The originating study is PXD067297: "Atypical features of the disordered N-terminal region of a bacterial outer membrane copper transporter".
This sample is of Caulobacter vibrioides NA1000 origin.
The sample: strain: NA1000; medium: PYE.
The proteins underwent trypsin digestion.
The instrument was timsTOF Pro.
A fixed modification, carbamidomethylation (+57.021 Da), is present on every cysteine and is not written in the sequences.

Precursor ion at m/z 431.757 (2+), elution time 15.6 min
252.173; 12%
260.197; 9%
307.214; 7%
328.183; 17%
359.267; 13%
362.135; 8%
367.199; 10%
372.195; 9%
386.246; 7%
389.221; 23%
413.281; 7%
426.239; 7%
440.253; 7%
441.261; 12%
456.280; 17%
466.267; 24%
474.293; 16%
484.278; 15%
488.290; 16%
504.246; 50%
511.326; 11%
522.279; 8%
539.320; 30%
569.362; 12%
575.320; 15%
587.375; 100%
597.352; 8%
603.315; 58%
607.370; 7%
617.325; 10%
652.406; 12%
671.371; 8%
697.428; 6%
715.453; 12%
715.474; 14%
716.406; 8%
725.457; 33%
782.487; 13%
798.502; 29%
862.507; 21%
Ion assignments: 260.197 (y2), 359.267 (y3), 474.293 (y4), 587.375 (y5), 715.474 (y6), 389.221 (b3), 504.246 (b4), 603.315 (b5), 716.406 (b6), 456.280 (y4-H2O), 569.362 (y5-H2O), 372.195 (b3-NH3), 440.253 (b4-CH4SO), 539.320 (b5-CH4SO), 652.406 (b6-CH4SO), 575.320 (a5), 862.507 (precursor)
Candidate peptides:
  M(+15.99)KLDVIK [0.99]
PTMs: oxidation on M1 | Molecular formula: C38H71N9O11S | Monoisotopic mass: 861.4994 Da | Share of listed intensity explained: 59% | Bonds covered: 6 of 6 | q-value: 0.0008 | Source protein: Large ribosomal subunit protein uL4 (rplD, B8H4D5) | Location: 1-7 | Protein's organism: Caulobacter vibrioides | Precursor neutral mass: 861.499 Da | Residues whose order the peaks leave open: none